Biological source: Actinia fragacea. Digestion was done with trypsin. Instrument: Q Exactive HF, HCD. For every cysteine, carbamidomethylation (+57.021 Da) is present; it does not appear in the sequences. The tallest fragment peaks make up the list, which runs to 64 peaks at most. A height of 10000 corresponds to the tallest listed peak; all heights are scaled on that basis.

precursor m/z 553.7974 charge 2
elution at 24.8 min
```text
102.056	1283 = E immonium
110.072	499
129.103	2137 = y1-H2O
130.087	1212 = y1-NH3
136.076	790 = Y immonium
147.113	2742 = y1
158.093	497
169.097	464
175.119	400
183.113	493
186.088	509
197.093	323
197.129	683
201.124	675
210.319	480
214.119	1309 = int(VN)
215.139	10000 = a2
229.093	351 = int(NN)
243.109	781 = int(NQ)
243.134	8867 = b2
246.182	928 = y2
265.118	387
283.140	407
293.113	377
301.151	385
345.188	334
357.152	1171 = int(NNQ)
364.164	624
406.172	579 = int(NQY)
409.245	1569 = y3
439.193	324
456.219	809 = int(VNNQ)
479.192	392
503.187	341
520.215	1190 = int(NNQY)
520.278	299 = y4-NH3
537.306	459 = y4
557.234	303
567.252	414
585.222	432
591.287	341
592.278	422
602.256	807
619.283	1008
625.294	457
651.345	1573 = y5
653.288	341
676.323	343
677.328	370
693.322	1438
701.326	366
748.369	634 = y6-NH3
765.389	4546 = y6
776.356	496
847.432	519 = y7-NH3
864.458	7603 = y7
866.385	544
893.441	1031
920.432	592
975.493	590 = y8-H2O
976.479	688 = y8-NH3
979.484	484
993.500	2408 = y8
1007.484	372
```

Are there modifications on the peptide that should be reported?
No reportable modification.

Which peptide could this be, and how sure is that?
  LEVNNQYVK: 99%

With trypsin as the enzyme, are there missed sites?
It has none.

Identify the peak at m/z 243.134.
mz=243.134; ion=b2; description=the first 2 residues (LE), charge 1+

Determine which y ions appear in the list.
y1, y2, y3, y4, y5, y6, y7 and y8.